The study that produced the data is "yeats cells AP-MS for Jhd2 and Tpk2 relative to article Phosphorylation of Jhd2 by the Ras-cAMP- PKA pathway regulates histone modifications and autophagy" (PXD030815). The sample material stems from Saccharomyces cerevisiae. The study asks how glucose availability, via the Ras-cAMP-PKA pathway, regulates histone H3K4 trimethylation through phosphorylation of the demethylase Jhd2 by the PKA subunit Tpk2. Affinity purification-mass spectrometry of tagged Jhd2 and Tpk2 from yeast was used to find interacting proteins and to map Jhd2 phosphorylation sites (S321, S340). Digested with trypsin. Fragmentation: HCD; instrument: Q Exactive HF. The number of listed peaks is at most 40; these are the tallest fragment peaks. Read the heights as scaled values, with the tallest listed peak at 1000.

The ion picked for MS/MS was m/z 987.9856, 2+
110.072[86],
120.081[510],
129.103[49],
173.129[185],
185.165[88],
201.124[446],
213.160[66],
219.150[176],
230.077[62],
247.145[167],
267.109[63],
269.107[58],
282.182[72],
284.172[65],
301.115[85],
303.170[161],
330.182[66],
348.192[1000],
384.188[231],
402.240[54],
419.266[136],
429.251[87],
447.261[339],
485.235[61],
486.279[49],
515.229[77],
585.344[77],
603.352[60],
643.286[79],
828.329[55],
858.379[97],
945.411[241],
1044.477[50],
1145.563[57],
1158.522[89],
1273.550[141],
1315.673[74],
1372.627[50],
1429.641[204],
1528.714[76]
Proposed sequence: SLFVVGVDNVSSQQMHEV [0.99]
Modifications: none; Formula: C85H135N23O29S; Monoisotopic mass: 1973.9517 Da; Mass error: +2.5 ppm; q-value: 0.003; Source protein: Large ribosomal subunit protein uL10 (RPP0, P05317); Species: Saccharomyces cerevisiae; Specificity: one end was not made by the enzyme
Fragment ions: H immonium = 110.072; F immonium = 120.081; a2 = 173.129; b2 = 201.124; internal FV-CO = 219.150; internal DN = 230.077; internal FV = 247.145; internal HE = 267.109; internal MH = 269.107; b3-H2O = 330.182; b3 = 348.192; y3 = 384.188; a4 = 419.266; b4-H2O = 429.251; b4 = 447.261; y4 = 515.229; b6-H2O = 585.344; b6 = 603.352; y5 = 643.286; y7 = 858.379; y8 = 945.411; y9 = 1044.477; y10 = 1158.522; y11 = 1273.550; y12 = 1372.627; y13 = 1429.641; y14 = 1528.714